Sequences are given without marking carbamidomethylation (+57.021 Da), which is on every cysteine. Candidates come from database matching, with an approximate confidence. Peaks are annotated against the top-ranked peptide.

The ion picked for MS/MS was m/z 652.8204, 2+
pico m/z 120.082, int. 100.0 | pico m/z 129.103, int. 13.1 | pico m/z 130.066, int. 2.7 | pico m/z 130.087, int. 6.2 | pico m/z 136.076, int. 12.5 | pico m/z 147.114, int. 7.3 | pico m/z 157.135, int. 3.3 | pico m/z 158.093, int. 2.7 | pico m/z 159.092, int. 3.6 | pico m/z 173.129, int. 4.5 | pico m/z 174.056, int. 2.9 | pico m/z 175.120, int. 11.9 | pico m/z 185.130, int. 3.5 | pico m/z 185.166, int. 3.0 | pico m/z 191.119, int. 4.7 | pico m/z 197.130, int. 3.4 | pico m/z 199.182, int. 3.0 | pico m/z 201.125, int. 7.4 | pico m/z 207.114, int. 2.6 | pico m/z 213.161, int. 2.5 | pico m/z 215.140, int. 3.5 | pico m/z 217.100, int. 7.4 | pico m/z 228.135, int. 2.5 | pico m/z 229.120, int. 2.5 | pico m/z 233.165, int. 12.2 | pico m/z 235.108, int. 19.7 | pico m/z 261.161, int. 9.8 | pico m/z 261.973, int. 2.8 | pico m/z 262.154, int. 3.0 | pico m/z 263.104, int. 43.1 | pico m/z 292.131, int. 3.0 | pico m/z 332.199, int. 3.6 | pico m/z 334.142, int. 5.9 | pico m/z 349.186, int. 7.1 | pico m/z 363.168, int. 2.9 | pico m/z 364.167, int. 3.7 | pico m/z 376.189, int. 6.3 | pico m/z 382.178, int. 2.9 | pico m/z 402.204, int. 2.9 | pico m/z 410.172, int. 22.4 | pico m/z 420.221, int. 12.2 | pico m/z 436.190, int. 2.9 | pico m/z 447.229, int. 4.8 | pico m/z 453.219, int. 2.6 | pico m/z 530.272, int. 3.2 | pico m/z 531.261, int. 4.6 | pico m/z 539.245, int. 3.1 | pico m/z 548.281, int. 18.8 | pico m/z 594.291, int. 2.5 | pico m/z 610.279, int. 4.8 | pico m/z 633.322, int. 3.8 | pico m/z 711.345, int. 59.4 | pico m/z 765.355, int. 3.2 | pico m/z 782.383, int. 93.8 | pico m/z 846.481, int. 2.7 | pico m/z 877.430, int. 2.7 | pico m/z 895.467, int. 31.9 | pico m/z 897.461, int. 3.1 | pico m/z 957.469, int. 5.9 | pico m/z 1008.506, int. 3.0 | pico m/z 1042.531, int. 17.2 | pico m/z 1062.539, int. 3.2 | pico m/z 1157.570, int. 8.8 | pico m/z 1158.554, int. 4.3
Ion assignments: 175.120 = y1 | 262.154 = y2 | 349.186 = y3 | 420.221 = y4 | 548.281 = y5 | 711.345 = y6 | 782.383 = y7 | 895.467 = y8 | 1042.531 = y9 | 1157.570 = y10 | 263.104 = b2 | 410.172 = b3 | 594.291 = b5 | 158.093 = y1-NH3 | 530.272 = y5-H2O | 531.261 = y5-NH3 | 765.355 = y7-NH3 | 235.108 = a2 | 382.178 = a3 | 157.135 = int LA-CO | 185.130 = int LA | 233.165 = int FL-CO | 261.161 = int FL | 292.131 = int YQ | 332.199 = int FLA | 363.168 = int AYQ | 376.189 = int DFL | 447.229 = int DFLA | 120.082 = Imm-F | 136.076 = Imm-Y
Sequence: FDFLAYQASSR (prob. 99%)
PTMs: none | Calculated monoisotopic mass: 1303.6197 Da | Precursor mass error: +5.0 ppm | Intensity explained: 79% | Backbone bonds with an ion: 10 of 10 | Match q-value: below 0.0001 | Neutral mass: 1303.626 Da

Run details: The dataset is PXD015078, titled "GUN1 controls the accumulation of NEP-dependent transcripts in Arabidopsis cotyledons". Material from Arabidopsis thaliana was analysed. Sample details: strain: Col-0; genotype: wild type; material: seedlings (cotyledons); treatment: lincomycin; time: 6 days after sowing; extract: soluble protein fraction. enzyme=trypsin. Source instrument: Q Exactive.